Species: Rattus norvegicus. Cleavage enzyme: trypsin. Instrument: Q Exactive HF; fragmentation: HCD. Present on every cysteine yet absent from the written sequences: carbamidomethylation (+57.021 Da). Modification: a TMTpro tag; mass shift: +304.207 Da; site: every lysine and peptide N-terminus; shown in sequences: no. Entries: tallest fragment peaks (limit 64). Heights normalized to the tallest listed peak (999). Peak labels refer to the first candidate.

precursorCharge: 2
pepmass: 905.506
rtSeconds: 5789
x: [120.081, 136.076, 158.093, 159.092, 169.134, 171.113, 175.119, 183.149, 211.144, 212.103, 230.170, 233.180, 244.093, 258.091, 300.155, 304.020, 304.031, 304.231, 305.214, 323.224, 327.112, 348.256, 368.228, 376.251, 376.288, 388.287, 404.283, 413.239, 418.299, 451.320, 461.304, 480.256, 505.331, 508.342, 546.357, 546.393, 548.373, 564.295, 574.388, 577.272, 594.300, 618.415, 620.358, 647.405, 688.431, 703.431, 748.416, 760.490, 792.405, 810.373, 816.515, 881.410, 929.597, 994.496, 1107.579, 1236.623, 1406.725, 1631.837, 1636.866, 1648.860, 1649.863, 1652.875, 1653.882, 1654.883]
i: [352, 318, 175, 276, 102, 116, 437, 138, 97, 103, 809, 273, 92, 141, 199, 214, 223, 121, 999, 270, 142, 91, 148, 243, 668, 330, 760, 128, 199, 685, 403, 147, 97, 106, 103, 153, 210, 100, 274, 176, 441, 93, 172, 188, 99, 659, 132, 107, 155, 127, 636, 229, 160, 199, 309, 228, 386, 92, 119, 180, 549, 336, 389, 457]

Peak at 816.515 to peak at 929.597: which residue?
Delta = 113.082; match: leucine or isoleucine (L/I) (residue mass 113.084).

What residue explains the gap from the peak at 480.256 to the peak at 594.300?
The gap is 114.044, which matches asparagine (N), residue mass 114.043.

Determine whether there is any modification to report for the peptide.
The answer is no.

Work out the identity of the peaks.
{"immonium F": 120.081, "y1-NH3+": 158.093, "internal GL": 171.113, "y1+": 175.119, "internal EN": 244.093, "internal GLE": 300.155, "cleaved tag": 305.214, "a1+": 376.288, "b1+": 404.283, "internal GLEL": 413.239, "b2+": 461.304, "y4+": 480.256, "a3+": 546.393, "b3+": 574.388, "y5-NH3+": 577.272, "y5+": 594.300, "b4+": 703.431, "y7+": 810.373, "b5+": 816.515, "y8+": 881.410, "b6+": 929.597, "y9+": 994.496, "y10+": 1107.579, "y11+": 1236.623, "y13+": 1406.725}

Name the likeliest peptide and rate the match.
* VGLELIASENFASR, confident